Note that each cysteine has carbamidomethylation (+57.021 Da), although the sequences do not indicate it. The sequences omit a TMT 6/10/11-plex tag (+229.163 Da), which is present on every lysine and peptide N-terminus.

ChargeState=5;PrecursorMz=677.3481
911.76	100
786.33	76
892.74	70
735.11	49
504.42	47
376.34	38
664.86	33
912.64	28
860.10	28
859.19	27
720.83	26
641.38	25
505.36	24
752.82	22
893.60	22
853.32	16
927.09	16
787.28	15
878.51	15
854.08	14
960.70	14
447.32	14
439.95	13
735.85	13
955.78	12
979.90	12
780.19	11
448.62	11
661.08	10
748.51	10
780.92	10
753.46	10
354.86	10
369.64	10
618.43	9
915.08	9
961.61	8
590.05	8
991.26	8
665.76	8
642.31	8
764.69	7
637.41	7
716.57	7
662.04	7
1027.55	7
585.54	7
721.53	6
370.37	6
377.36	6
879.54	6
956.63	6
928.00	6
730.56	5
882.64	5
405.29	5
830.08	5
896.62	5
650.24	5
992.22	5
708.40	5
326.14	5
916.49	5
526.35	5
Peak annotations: y1 +K 376.34, y2 +A 447.32, y3 +G 504.42, y5 +GM(ox) 708.40, y5^2 354.86, y7 +AV 878.51, y7^2 439.95, y13^2 780.92, y20^3 786.33, y24^3 915.08, b3 +APQ 526.35, b4 +D 641.38, b7 +PAS 896.62, b8 +M 1027.55, b23^3 892.74, b25^3 +GM(ox) 960.70, a2 370.37, b24^3 or b15^2 911.76, y1+i 377.36, b4+i 642.31
Top hit: APQDPASMPCTRPPSAPHYLTAVGM(ox)GAK (confidence 99%)
Calculated monoisotopic mass: 3381.7038 Da
Error: +0.1 ppm
Intensity explained: 46%
Bonds covered: 10 of 27
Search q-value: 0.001
Organism: Homo sapiens
Precursor neutral mass: 3381.704 Da

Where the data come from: The material is from Homo sapiens. Proximity-labeling proteomics compared the interaction partners of the closely related G protein subunits Gαi1 and Gαi2 to explain why Gαi1 engages targets such as PDZ-RhoGEF more strongly. Labeled proteins were digested on bead, multiplexed with TMT 11-plex and fractionated, so each run mixes all conditions. The protease used was trypsin. Spectra were recorded on Orbitrap Fusion using CID fragmentation. Expect fragment mass errors of up to 0.5 m/z.